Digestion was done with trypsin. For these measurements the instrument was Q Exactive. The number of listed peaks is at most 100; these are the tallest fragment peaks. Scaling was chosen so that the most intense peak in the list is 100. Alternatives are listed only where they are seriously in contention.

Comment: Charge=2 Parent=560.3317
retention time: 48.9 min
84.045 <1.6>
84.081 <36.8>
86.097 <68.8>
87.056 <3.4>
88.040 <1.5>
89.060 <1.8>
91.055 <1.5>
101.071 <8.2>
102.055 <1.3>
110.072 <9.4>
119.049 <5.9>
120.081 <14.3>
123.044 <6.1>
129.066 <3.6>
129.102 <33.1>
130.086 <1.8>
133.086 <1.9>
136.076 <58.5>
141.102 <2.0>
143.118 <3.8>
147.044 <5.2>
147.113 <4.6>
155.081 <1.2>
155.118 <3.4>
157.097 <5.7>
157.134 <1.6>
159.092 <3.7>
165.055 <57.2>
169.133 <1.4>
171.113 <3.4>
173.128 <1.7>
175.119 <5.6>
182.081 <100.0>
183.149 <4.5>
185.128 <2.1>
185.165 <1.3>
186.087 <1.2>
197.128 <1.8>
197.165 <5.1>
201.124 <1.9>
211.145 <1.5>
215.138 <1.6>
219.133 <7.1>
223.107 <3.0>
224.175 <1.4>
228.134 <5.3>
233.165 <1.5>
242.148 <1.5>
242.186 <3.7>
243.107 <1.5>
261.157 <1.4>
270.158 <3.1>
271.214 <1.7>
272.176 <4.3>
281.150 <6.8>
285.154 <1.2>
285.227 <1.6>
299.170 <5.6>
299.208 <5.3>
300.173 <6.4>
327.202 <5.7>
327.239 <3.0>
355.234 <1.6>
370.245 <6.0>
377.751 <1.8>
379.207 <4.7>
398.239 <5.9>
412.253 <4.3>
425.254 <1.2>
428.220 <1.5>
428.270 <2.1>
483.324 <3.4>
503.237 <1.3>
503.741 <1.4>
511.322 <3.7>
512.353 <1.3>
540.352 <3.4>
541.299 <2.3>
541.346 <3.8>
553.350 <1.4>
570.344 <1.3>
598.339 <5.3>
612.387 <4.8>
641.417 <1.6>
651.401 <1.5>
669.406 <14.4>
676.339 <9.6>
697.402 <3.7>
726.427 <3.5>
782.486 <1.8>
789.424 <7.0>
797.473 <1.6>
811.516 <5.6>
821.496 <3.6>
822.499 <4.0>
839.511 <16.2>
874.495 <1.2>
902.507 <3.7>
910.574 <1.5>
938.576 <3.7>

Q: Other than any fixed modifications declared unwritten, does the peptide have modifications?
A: No modification to report.

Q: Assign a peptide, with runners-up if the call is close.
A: KIWLAGLGVY
Est. probability: 99%

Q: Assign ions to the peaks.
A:
  182.081 y_1
  86.097 imm(L/I)
  136.076 imm(Y)
  84.081 imm(K-NH3)
  129.102 internal GV-CO
  839.511 b_8
  669.406 b_6
  101.071 internal AG-CO
  281.150 y_2
  300.173 internal IW
  327.202 internal GLGV
  157.097 internal GV
  811.516 a_8
  299.170 internal AGLG
  228.134 internal GLG
  612.387 b_5
  272.176 internal IW-CO
  541.346 b_4
  143.118 internal GL-CO
  159.092 imm(W)
  938.576 b_9
  242.186 b_2
  129.066 internal AG
  821.496 b_8-H2O
  171.113 internal GL
  185.128 internal LA
  428.270 b_3
  782.486 b_7
  355.234 internal LAGL
  157.134 internal LA-CO
  641.417 a_6
  651.401 b_6-H2O
  242.148 internal LAG
  224.175 b_2-H2O